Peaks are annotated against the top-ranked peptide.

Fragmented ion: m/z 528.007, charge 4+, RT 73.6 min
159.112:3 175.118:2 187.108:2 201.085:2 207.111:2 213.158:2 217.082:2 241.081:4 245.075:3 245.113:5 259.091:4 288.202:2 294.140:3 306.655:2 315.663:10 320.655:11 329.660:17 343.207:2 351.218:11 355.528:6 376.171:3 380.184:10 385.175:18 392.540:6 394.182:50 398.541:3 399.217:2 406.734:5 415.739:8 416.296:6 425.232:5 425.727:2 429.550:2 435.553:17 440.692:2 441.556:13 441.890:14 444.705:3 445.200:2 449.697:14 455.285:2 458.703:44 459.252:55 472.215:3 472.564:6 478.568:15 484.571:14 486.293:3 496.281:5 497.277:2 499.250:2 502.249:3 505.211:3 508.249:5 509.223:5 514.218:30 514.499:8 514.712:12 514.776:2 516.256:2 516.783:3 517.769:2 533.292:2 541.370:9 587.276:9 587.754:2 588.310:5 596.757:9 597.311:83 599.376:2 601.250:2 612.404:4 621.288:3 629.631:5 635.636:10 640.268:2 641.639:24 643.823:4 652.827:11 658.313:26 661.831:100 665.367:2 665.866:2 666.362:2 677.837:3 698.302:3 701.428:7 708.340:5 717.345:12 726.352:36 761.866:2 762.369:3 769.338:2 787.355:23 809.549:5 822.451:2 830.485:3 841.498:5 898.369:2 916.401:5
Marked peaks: a2 at 159.112, y1 at 175.118, b2 at 187.108, int(EA) at 201.085, int(SE) at 217.082, int(EE-18) at 241.081, int(DE) at 245.075, int(EE) at 259.091, y2 at 288.202, b5(2+) at 294.140, b6-18(2+) at 320.655, b6(2+) at 329.660, b3 at 343.207, y6(2+) at 351.218, y9(3+) at 355.528, b7-18(2+) at 385.175, b7(2+) at 394.182, y10(3+) at 398.541, y7-18(2+) at 406.734, y7(2+) at 415.739, y3 at 416.296, y11(3+) at 441.556, y11(3+) 13C at 441.890, b8-18(2+) at 449.697, b8(2+) at 458.703, y8(2+) at 459.252, int(RDEA) at 472.215, y12(3+) at 484.571, y13(3+) at 508.249, b9-18(2+) at 514.218, b9-17(2+) at 514.712, b5 at 587.276, b10-18(2+) at 587.754, y10-18(2+) at 588.310, b10(2+) at 596.757, y10(2+) at 597.311, b11(2+) at 640.268, y16(3+) at 641.639, y11-18(2+) at 652.827, b6 at 658.313, y11(2+) at 661.831, y6 at 701.428, y12-18(2+) at 717.345, y12(2+) at 726.352, y13(2+) at 761.866, y13(2+) 13C at 762.369, b7-18 at 769.338, b7 at 787.355, b8 at 916.401
Hits: {"SVRDEAEEEFSEGLDKIR": "99%"}
Modifications: none
Molecular formula: C88H141N25O35
Share of listed intensity explained: 77%
Bonds covered: 13 of 17
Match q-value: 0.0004
Order not fixed by the main ion series: S1-V2, D4-E5, G13-D15

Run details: Enzyme: trypsin. The instrument in this experiment was LTQ Orbitrap Velos; ions were fragmented by CID.